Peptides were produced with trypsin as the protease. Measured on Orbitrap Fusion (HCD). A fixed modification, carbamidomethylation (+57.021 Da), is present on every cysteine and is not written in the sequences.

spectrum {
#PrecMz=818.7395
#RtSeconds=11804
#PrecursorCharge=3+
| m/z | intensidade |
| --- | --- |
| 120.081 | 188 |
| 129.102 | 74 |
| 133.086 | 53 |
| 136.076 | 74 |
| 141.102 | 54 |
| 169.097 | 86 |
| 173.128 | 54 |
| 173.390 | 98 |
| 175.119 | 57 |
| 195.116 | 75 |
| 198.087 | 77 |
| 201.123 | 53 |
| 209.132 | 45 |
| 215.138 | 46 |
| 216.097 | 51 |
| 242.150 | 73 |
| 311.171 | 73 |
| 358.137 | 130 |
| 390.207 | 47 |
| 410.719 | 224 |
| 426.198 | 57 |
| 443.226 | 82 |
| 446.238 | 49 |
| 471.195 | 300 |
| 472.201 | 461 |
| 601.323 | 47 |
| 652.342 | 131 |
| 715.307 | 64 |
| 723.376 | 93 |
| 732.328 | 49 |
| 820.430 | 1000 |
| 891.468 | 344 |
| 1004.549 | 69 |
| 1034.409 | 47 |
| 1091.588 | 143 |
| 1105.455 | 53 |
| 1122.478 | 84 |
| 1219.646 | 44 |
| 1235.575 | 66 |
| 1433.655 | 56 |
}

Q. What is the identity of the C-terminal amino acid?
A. Arginine, symbol R.

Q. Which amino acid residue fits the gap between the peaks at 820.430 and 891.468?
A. The spacing comes out at 71.038. That corresponds to alanine (A), residue mass 71.037.

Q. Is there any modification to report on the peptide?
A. No modifications to list.

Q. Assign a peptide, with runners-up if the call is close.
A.
* GGNEINFGDFAIQSLAPAYVTNR (prob. 99%)

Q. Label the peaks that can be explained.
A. 120.081 (imm. F); 136.076 (imm. Y); 141.102 (int(AP-CO)); 169.097 (int(AP)); 173.128 (int(SL-CO)); 175.119 (y_1); 198.087 (int(QS-H2O)); 201.123 (int(SL)); 216.097 (int(QS)); 242.150 (int(IQ)); 358.137 (b_4); 390.207 (y_3); 410.719 (y_7^2); 446.238 (y_8^2); 601.323 (y_11-H2O^2); 652.342 (y_5); 715.307 (b_7-NH3); 723.376 (y_6); 732.328 (b_7); 820.430 (y_7); 891.468 (y_8); 1004.549 (y_9); 1034.409 (b_10-NH3); 1091.588 (y_10); 1105.455 (b_11-NH3); 1122.478 (b_11); 1219.646 (y_11); 1235.575 (b_12); 1433.655 (b_14-NH3)

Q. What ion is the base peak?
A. m/z: 820.430 | Ion: y_7 | Description: the last 7 residues (PAYVTNR), charge 1+

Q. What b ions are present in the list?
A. b4, b7, b11 and b12.